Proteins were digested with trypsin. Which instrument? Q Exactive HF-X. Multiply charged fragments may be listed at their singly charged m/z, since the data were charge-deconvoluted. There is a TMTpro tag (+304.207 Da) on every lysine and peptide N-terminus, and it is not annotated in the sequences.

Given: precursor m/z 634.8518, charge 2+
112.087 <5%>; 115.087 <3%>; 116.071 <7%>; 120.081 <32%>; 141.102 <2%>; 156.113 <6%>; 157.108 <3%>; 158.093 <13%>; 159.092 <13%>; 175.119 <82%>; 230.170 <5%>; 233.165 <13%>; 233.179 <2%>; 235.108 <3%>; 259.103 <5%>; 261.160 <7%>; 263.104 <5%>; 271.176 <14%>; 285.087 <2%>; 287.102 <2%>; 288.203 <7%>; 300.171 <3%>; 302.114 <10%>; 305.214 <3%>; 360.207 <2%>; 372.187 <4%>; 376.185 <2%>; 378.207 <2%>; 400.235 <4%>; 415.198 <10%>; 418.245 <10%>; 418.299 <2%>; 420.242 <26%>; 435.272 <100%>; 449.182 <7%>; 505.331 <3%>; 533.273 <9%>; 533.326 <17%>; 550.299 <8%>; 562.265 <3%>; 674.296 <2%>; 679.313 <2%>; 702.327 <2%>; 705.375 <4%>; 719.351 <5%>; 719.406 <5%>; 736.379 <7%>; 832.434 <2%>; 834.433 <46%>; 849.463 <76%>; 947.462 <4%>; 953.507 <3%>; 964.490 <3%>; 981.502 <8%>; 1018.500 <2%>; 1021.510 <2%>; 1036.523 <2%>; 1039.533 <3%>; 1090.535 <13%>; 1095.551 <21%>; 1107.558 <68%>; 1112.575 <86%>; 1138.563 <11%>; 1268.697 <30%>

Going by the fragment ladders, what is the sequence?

Neutral mass 1267.689 Da (precursor m/z 634.8518, 2+).

y series, reading in from the C-terminus, initial value water plus a proton (19.018):
y1 175.119: +156.101 = R
y2 288.203: +113.084 = L/I
y3 435.272: +147.069 = F
y4 550.299: +115.027 = D
y5 736.379: +186.080 = W
y6 849.463: +113.084 = L/I
Whole peptide (MH+) minus the last y ion: 419.23 = D with the terminal +304.21

Beginning at a proton (1.007), read the b ions from the N-terminus:
b1 420.242: +419.235 = D with the terminal +304.21
b2 533.326: +113.084 = L/I
b3 719.406: +186.080 = W
b4 834.433: +115.027 = D
b5 981.502: +147.069 = F
Difference between MH+ less water and the last b ion: 269.18 = a gap consistent with L/I + R

Assigned peptide DIWDFLR, theoretical mass 1267.689 Da. The masses do not tell L from I, so that choice is not read from the ladders.

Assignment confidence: 0.99
Fragment assignments:
ion	m/z
imm R-NH3	112.09
imm F	120.08
y1-H2O	157.11
y1-NH3	158.09
imm W	159.09
y1	175.12
internal FL-CO	233.17
internal DF-CO	235.11
internal FL	261.16
internal DF	263.10
y2-NH3	271.18
y2	288.20
internal IW	300.17
internal WD	302.11
whole tag	305.21
internal DFL	376.19
internal IWD	415.20
y3-NH3	418.25
b1	420.24
y3	435.27
internal WDF	449.18
a2	505.33
y4-NH3	533.27
b2	533.33
y4	550.30
internal IWDF	562.27
y5-NH3	719.35
b3	719.41
y5	736.38
y6-NH3	832.43
b4	834.43
y6	849.46
a5	953.51
b5	981.50
precursor	1268.70